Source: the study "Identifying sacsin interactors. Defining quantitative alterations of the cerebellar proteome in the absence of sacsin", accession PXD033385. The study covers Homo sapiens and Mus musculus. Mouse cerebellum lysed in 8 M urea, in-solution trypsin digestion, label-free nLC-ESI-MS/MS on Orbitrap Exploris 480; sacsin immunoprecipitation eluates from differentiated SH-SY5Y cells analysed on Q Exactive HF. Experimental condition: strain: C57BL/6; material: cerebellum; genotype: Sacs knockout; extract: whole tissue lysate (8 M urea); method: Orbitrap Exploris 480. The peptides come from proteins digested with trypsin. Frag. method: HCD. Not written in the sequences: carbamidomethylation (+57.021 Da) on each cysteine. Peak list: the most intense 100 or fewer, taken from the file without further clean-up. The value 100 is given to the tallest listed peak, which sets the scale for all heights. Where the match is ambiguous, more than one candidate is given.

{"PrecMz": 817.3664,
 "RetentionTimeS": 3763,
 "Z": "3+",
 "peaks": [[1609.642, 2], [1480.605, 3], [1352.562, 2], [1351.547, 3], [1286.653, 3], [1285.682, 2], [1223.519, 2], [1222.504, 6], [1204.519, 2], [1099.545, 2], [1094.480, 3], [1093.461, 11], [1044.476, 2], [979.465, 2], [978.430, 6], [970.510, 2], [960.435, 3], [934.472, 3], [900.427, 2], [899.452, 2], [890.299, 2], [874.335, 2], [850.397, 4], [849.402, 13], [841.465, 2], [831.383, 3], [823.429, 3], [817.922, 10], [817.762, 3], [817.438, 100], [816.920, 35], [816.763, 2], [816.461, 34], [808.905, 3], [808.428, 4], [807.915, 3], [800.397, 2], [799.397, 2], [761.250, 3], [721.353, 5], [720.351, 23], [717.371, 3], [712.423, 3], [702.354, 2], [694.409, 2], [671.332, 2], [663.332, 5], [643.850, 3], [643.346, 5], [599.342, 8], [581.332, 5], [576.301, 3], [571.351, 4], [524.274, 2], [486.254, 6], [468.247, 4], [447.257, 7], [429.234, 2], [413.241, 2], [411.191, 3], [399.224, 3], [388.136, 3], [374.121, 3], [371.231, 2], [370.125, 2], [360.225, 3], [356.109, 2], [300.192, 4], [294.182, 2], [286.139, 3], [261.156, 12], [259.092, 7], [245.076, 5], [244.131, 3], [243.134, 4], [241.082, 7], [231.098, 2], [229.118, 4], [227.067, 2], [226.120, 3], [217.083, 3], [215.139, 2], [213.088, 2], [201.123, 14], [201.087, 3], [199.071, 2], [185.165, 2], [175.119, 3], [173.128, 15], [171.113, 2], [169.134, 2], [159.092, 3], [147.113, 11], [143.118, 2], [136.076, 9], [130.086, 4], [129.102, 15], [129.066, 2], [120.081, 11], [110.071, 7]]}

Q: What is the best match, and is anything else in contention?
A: SIVEGIIEEEEEDEEGSESVNK
Posterior probability: 0.99

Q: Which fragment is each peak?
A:
m/z 129.102: y1-H2O
m/z 130.086: y1-NH3
m/z 143.118: internal GI-CO
m/z 147.113: y1
m/z 171.113: internal GI
m/z 173.128: a2
m/z 199.071: internal SE-H2O
m/z 201.123: b2
m/z 215.139: internal IE-CO
m/z 217.083: internal SE
m/z 227.067: internal ED-H2O
m/z 229.118: internal VE
m/z 231.098: internal EE-CO
m/z 241.082: internal EE-H2O
m/z 243.134: internal IE
m/z 244.131: y2-NH3
m/z 245.076: internal ED
m/z 259.092: internal EE
m/z 261.156: y2
m/z 286.139: internal VEG
m/z 300.192: b3
m/z 356.109: internal EED-H2O
m/z 360.225: y3
m/z 370.125: internal EEE-H2O
m/z 374.121: internal EED
m/z 388.136: internal EEE
m/z 399.224: internal IVEG
m/z 413.241: internal EGII
m/z 429.234: b4
m/z 447.257: y4
m/z 468.247: b5-H2O
m/z 486.254: b5
m/z 576.301: y5
m/z 581.332: b6-H2O
m/z 599.342: b6
m/z 663.332: y6
m/z 694.409: b7-H2O
m/z 712.423: b7
m/z 720.351: y7
m/z 721.353: y7 iso1
m/z 831.383: y8-H2O
m/z 841.465: b8
m/z 849.402: y8
m/z 960.435: y9-H2O
m/z 970.510: b9
m/z 978.430: y9
m/z 1093.461: y10
m/z 1099.545: b10
m/z 1222.504: y11
m/z 1351.547: y12
m/z 1480.605: y13
m/z 1609.642: y14

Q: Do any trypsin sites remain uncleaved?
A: No site was missed.

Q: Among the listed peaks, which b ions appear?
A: b2, b3, b4, b5, b6, b7, b8, b9 and b10.

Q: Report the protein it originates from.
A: Protein phosphatase methylesterase 1 (Ppme1, Q8BVQ5, Mus musculus), residues 249 to 270.